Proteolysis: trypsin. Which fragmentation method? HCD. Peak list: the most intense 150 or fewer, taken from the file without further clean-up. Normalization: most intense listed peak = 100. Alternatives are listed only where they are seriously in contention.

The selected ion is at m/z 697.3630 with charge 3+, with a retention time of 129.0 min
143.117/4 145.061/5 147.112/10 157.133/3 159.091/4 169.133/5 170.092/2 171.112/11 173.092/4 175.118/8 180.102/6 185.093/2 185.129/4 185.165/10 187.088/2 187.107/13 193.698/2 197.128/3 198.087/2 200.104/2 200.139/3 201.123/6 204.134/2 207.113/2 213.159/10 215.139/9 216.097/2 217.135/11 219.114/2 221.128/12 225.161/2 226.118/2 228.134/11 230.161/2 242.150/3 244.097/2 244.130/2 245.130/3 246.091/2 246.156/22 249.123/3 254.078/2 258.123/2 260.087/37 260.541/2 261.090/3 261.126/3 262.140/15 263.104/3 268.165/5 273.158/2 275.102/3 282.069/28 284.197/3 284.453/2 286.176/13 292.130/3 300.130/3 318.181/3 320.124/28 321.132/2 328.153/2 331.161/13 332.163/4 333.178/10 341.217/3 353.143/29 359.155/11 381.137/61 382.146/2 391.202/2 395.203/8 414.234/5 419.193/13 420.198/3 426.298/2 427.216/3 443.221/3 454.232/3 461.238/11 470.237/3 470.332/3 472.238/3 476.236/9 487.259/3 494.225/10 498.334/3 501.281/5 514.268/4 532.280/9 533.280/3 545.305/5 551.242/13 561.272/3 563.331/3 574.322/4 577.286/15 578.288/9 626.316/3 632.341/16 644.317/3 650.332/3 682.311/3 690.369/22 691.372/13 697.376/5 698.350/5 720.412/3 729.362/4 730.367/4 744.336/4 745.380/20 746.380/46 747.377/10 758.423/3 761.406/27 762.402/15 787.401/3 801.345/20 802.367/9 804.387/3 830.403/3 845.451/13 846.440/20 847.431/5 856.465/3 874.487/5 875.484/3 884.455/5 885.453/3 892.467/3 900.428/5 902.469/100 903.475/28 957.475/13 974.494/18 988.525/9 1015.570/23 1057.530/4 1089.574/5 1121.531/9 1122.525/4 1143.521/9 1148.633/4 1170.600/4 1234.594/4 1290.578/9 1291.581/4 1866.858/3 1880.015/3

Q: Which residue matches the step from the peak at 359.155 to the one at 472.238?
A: The difference is 113.083, which corresponds to leucine or isoleucine (L/I), residue mass 113.084.

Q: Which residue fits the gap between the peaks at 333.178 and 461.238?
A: The gap equals 128.060 and corresponds to glutamine (Q), which has a residue mass of 128.059.

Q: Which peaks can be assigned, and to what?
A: y1 +K at 147.112; y2 +D at 262.140; y3 +A at 333.178; y4 +Q at 461.238; y5 +I at 574.322; y7 +GN at 745.380; y8 +T at 846.440; y9 +Q at 974.494; y10 +M(ox) at 1121.531; y10 2+ at 561.272; y11 +L at 1234.594; b2 +SG at 145.061; b3 +D at 260.087; b4 +V at 359.155; b5 +L at 472.238; b7 +TA at 644.317; b9 +LV at 856.465; y2-H2O at 244.130; y4-H2O at 443.221; y9-NH3 at 957.475; y10-CH4SO at 1057.530; b5-H2O at 454.232; b7-H2O at 626.316; a4 at 331.161; b3 13C at 261.090; a4 13C at 332.163; y10 13C at 1122.525

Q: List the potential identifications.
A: SGDVLTALVLM(ox)QTGNIQADK, probability 99%